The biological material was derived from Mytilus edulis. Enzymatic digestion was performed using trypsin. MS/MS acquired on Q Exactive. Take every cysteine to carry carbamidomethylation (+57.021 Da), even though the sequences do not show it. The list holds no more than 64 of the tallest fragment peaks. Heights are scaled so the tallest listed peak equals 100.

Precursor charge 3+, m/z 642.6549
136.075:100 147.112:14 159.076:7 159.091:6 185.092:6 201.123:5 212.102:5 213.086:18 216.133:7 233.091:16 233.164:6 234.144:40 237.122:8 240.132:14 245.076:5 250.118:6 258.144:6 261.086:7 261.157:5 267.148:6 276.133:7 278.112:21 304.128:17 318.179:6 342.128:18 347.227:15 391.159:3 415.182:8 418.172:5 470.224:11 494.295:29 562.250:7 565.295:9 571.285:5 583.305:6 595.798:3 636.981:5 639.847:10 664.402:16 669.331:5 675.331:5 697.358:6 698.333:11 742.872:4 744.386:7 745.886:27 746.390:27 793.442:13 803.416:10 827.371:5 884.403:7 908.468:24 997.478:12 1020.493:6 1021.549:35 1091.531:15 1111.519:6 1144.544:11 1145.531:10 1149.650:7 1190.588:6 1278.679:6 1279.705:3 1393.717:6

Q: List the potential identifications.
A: GTYNPDEKLDEGIFISK, probability 0.99

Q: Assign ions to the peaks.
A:
| m/z | ion |
|---|---|
| 147.112 | y(1) |
| 234.144 | y(2) |
| 347.227 | y(3) |
| 494.295 | y(4) |
| 664.402 | y(6) |
| 793.442 | y(7) |
| 908.468 | y(8) |
| 1021.549 | y(9) |
| 1149.650 | y(10) |
| 1278.679 | y(11) |
| 639.847 | y(11) 2+ |
| 1393.717 | y(12) |
| 697.358 | y(12) 2+ |
| 745.886 | y(13) 2+ |
| 159.076 | b(2) |
| 216.133 | y(2)-H2O |
| 304.128 | b(3)-H2O |
| 418.172 | b(4)-H2O |
| 636.981 | p-NH3 3+ |
| 185.092 | PD-CO internal |
| 201.123 | IS internal |
| 212.102 | NP internal |
| 213.086 | PD internal |
| 233.164 | IF-CO internal |
| 240.132 | EK-H2O internal |
| 245.076 | DE internal |
| 250.118 | YN-CO internal |
| 258.144 | EK internal |
| 261.157 | IF internal |
| 278.112 | YN internal |
| 318.179 | GIF internal |
| 342.128 | PDE internal |
| 415.182 | LDEG internal |
| 470.224 | PDEK internal |
| 583.305 | PDEKL internal |
| 698.333 | PDEKLD internal |
| 136.075 | Imm-Y |
| 746.390 | y(13) 2+ 13C |

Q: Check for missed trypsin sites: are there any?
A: Total missed: 1 (after K8).

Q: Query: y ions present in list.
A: y1, y2, y3, y4, y6, y7, y8, y9, y10, y11, y12 and y13.

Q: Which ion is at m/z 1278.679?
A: m/z 1278.679 = y(11); the last 11 residues (EKLDEGIFISK), charge 1+.

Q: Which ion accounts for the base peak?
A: That's Imm-Y at m/z 136.075, in other words the immonium ion of tyrosine.